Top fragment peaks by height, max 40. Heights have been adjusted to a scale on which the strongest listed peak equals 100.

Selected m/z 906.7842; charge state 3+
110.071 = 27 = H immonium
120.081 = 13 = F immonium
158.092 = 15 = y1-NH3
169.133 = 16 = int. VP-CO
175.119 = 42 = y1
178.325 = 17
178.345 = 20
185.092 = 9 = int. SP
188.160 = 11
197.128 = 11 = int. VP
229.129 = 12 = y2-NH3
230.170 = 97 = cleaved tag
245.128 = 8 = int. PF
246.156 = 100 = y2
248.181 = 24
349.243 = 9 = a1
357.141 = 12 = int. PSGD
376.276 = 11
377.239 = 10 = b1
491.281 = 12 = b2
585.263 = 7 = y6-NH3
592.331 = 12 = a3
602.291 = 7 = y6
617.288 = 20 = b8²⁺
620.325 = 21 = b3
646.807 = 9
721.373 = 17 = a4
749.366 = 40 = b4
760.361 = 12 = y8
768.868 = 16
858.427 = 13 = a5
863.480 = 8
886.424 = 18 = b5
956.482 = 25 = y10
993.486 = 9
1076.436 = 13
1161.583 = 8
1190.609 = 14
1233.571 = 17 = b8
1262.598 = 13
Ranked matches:
* (tmt)-FNEEHIPDSPFVVPVASPSGDAR plus a sodium ion in place of a proton (+21.982 Da), site not determined [0.90]
Protein match: Filamin-A (FLNA, P21333); Organism: Homo sapiens

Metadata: Sample origin: Homo sapiens. Lower extremity artery tissue from amputations; proteins digested and TMT6-labelled, pooled, analysed by LC-MS/MS on a TripleTOF 5600 with a 95 min gradient, two repeat injections. Sample details: material: lower extremity artery. Proteins were cut into peptides with trypsin. Recorded with HCD fragmentation (instrument: TripleTOF 5600).